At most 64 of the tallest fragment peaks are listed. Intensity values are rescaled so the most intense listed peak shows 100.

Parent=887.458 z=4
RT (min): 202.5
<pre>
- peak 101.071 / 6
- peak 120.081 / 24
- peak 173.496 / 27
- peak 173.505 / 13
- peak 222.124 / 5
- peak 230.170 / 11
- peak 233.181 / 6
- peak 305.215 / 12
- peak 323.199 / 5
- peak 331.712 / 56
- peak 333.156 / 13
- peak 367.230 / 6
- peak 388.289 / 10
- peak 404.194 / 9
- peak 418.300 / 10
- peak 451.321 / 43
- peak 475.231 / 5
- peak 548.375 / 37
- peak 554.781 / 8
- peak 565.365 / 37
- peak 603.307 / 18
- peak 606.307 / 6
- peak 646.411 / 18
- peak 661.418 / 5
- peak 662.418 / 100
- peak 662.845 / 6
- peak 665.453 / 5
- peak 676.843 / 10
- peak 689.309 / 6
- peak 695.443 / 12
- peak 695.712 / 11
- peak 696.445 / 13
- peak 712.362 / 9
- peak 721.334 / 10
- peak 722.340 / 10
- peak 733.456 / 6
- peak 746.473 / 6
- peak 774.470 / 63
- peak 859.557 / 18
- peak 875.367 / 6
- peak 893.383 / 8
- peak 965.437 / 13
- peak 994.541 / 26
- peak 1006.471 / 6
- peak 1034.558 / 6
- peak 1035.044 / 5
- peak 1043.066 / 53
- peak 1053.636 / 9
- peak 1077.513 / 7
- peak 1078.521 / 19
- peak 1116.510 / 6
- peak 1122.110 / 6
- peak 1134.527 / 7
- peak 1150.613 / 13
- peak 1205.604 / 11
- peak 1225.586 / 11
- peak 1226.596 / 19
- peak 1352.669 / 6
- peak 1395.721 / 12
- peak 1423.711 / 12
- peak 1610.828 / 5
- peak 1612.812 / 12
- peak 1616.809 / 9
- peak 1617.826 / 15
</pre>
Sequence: FGQAATMEGIGAIGGTPPAFNRPAPGAEFAPNK[+304.2071]
Confidence: 90%
Modified residues: a TMTpro tag on K33 | Matched intensity: 50% | Bonds covered: 15 of 32 | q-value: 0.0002 | From protein: Non-POU domain-containing octamer-binding protein (Nono, Q99K48) | Neutral mass: 3545.803 Da | Order not shown by the fragments: F1-Q3, T6-G9, G11-A12, G15-T16, P18-P25, G26-F29
Peak labels:
<pre>
- peak 101.071 / 6 = imm. Q
- peak 120.081 / 24 = imm. F
- peak 173.496 / 27 = none
- peak 173.505 / 13 = none
- peak 222.124 / 5 = none
- peak 230.170 / 11 = none
- peak 233.181 / 6 = none
- peak 305.215 / 12 = intact tag
- peak 323.199 / 5 = y_3-NH3++
- peak 331.712 / 56 = y_3++
- peak 333.156 / 13 = b_3
- peak 367.230 / 6 = y_4++
- peak 388.289 / 10 = none
- peak 404.194 / 9 = b_4
- peak 418.300 / 10 = none
- peak 451.321 / 43 = y_1
- peak 475.231 / 5 = b_5
- peak 548.375 / 37 = none
- peak 554.781 / 8 = none
- peak 565.365 / 37 = y_2
- peak 603.307 / 18 = none
- peak 606.307 / 6 = none
- peak 646.411 / 18 = none
- peak 661.418 / 5 = none
- peak 662.418 / 100 = y_3
- peak 662.845 / 6 = none
- peak 665.453 / 5 = none
- peak 676.843 / 10 = none
- peak 689.309 / 6 = b_7-H2O
- peak 695.443 / 12 = none
- peak 695.712 / 11 = y_17+++
- peak 696.445 / 13 = none
- peak 712.362 / 9 = none
- peak 721.334 / 10 = none
- peak 722.340 / 10 = none
- peak 733.456 / 6 = y_4
- peak 746.473 / 6 = none
- peak 774.470 / 63 = none
- peak 859.557 / 18 = none
- peak 875.367 / 6 = b_9-H2O
- peak 893.383 / 8 = b_9
- peak 965.437 / 13 = none
- peak 994.541 / 26 = y_16++
- peak 1006.471 / 6 = b_10
- peak 1034.558 / 6 = y_17-NH3++
- peak 1035.044 / 5 = none
- peak 1043.066 / 53 = y_17++
- peak 1053.636 / 9 = none
- peak 1077.513 / 7 = none
- peak 1078.521 / 19 = none
- peak 1116.510 / 6 = b_12-H2O
- peak 1122.110 / 6 = y_19++
- peak 1134.527 / 7 = b_12
- peak 1150.613 / 13 = y_20++
- peak 1205.604 / 11 = b_25++
- peak 1225.586 / 11 = none
- peak 1226.596 / 19 = none
- peak 1352.669 / 6 = none
- peak 1395.721 / 12 = none
- peak 1423.711 / 12 = none
- peak 1610.828 / 5 = none
- peak 1612.812 / 12 = none
- peak 1616.809 / 9 = none
- peak 1617.826 / 15 = none
</pre>

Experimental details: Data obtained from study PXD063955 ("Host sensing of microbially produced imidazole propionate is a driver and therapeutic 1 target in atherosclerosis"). The biological source of the sample is Mus musculus. Protein cleavage by trypsin. Fragmentation was carried out by HCD, with Orbitrap Fusion as the instrument.